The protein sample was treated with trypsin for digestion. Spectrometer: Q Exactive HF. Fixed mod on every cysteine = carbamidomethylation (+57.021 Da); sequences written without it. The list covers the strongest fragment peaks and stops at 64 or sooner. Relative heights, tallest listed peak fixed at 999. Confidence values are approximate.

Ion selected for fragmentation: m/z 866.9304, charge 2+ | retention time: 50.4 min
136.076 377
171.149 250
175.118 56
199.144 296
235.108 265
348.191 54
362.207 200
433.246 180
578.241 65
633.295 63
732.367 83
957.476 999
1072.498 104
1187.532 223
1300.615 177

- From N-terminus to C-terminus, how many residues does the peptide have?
  The peptide is 18 residues long.

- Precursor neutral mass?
  1731.846 Da. Working: subtract the proton mass 1.00728 from the m/z, then multiply by 2.

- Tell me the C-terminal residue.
  R (arginine).

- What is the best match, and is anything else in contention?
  {"VVYALDDPGAVSGGGAER": "99%"}

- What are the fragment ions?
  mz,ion
136.076,Imm-Y
171.149,a2+
175.118,y1+
199.144,b2+
235.108,YA internal
348.191,YAL internal
362.207,b3+
433.246,b4+
633.295,y7+
732.367,y8+
957.476,y11+
1072.498,y12+
1187.532,y13+
1300.615,y14+

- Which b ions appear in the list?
  b2, b3 and b4.

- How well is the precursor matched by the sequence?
  Error in ppm: +2.0 (calculated m/z 866.9287).